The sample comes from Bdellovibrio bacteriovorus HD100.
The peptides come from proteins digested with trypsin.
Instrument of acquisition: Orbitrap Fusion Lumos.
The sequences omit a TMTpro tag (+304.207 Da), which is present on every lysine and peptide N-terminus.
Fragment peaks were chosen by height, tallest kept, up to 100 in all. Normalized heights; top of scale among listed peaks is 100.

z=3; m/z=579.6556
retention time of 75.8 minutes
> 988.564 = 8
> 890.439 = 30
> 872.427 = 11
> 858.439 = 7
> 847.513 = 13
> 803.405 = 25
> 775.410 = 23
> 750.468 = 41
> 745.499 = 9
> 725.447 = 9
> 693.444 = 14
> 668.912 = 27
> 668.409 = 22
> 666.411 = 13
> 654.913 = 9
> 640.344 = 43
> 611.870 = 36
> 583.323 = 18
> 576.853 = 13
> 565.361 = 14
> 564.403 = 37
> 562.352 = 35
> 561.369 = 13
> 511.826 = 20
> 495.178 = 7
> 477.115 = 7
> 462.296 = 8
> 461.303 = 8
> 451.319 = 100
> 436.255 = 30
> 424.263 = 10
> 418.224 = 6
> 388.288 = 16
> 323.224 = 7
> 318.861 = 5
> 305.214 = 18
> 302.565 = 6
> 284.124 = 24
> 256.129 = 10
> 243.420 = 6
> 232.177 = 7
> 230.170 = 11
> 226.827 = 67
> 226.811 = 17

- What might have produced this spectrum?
  MFGYSPGELK
Probability correct: 99%

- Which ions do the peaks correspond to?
  451.319 (y_1); 564.403 (y_2); 693.444 (y_3); 750.468 (y_4); 847.513 (y_5); 424.263 (y_5++); 436.255 (b_1); 583.323 (b_2); 640.344 (b_3); 803.405 (b_4); 890.439 (b_5); 872.427 (b_5-H2O); 775.410 (a_4); 284.124 (PGE internal); 305.214 (whole tag)

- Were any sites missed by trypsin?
  Zero missed sites.